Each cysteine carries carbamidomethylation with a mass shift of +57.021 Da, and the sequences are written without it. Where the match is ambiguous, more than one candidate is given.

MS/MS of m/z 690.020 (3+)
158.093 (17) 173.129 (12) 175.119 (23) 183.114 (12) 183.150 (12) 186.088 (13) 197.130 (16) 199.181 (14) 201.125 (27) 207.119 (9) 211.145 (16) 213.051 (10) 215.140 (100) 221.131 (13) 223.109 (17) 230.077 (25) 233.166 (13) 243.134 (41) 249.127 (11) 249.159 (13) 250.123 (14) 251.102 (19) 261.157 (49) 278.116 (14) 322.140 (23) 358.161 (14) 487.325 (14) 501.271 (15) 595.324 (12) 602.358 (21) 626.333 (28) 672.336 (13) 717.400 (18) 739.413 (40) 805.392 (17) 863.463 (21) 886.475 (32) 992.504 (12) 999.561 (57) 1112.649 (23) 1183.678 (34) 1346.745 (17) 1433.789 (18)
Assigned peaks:
a(2) 215.140
internal YS-CO 223.109
internal DN 230.077
b(2) 243.134
internal YS 251.102
y(2) 261.157
internal NY 278.116
internal SYA 322.140
b(3) 358.161
y(4) 487.325
y(5) 602.358
y(12)++ 717.400
y(6) 739.413
y(7) 886.475
y(8) 999.561
y(9) 1112.649
y(10) 1183.678
y(11) 1346.745
y(12) 1433.789
Plausible peptides:
#1 LEDNYSYAIIFHDIINK - 99%
Modified residues: none | Elemental formula: C96H142N22O29 | Share of listed intensity explained: 61% | Neutral mass: 2067.038 Da

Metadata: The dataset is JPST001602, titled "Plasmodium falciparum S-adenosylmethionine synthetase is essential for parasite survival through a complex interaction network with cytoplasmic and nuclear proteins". The sample: organism: Plasmodium falciparum; strain: NF54; extract: streptavidin pull-down of biotinylated proteins; method: nanoLC-MS/MS Orbitrap Exploris 480 DDA positive mode. Cleaved with trypsin. Acquired with HCD fragmentation.